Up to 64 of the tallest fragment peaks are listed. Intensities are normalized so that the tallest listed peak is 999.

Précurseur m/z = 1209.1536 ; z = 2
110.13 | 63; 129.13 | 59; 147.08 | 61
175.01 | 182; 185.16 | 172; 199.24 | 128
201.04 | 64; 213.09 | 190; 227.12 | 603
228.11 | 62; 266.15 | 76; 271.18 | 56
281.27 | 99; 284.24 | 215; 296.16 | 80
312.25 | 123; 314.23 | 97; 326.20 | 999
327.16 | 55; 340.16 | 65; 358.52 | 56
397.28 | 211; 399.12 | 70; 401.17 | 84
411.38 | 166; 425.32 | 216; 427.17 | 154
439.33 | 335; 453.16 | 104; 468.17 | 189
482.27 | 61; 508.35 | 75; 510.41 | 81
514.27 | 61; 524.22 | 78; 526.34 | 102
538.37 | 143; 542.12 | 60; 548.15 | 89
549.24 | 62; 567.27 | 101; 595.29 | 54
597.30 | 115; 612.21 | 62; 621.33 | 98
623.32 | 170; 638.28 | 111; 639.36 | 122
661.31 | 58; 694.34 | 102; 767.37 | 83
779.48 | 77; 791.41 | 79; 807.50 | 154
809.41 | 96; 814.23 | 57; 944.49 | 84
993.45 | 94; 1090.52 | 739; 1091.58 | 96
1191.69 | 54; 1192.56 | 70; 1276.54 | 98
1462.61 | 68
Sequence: LLVIVTSTQGEGEPPEEAVALHK
ID confidence: near certain
Formula: C107H177N27O36; Monoisotopic mass: 2416.2850 Da; Precursor error: +3.2 ppm; Share of listed intensity explained: 59%; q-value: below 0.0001; Measured neutral mass: 2416.293 Da; Residues the ladder does not order: S7-Q9, G10-E11, G12-E13, P15-E16
Labelled peaks: 147.08 [y1], 284.24 [y2], 397.28 [y3], 468.17 [y4], 567.27 [y5], 638.28 [y6], 767.37 [y7], 993.45 [y9], 1090.52 [y10], 1276.54 [y12], 1462.61 [y14], 227.12 [b2], 326.20 [b3], 439.33 [b4], 538.37 [b5], 639.36 [b6], 129.13 [y1-H2O], 266.15 [y2-H2O], 694.34 [y13-H2O 2+], 809.41 [b8-H2O], 199.24 [a2], 411.38 [a4], 510.41 [a5], 621.33 [y6-NH3 or b6-H2O], 110.13 [imm(H)], 1091.58 [y10 isotope]

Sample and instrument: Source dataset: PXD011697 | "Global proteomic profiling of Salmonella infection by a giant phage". The sample comes from Salmonella phage SPN3US. Cleavage enzyme: trypsin. The measurements were made on Orbitrap Fusion Lumos. MS2 resolution: low (0.5 m/z tolerance).